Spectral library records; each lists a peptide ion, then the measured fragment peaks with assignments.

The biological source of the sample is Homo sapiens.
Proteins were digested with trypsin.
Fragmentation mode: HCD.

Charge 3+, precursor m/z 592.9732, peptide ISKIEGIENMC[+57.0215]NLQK
662.331 ... 100 [y5], 129.103 ... 86 [y1-18], 120.081 ... 77, 494.774 ... 72, 628.366 ... 68 [b6], 136.076 ... 64
545.270 ... 62, 755.834 ... 58, 649.278 ... 52, 147.113 ... 51 [y1], 102.056 ... 47 [imm E], 907.414 ... 47 [y7]
793.370 ... 45 [y6], 541.274 ... 45, 110.072 ... 42, 357.231 ... 40, 130.087 ... 36 [y1-17], 104.053 ... 33 [imm M]
137.117 ... 33, 201.122 ... 31 [b2], 502.302 ... 29 [y4], 216.134 ... 28, 741.446 ... 28 [b7], 355.070 ... 28
173.129 ... 27 [a2], 258.145 ... 25 [y2-17], 984.530 ... 25 [b9], 1036.450 ... 24 [y8], 275.172 ... 22 [y2], 458.247 ... 22
600.373 ... 22 [a6], 133.043 ... 22 [imm C(cam)], 832.916 ... 21, 143.118 ... 21, 527.266 ... 21, 658.359 ... 20
837.503 ... 20, 299.140 ... 20, 185.127 ... 19, 654.365 ... 19, 1019.436 ... 19 [y8-17], 233.164 ... 18
101.071 ... 18 [imm Q], 275.081 ... 18, 922.456 ... 18, 698.810 ... 17, 988.537 ... 17, 270.181 ... 15
824.387 ... 14, 645.303 ... 10 [y5-17], 243.134 ... 10, 702.407 ... 10, 732.388 ... 10, 494.250 ... 10
133.127 ... 9, 159.092 ... 9, 805.365 ... 9, 611.350 ... 9, 487.788 ... 9, 213.160 ... 9
329.219 ... 9 [b3], 802.392 ... 9, 397.188 ... 9 [y6^2], 388.256 ... 9 [y3]
Match confidence: confident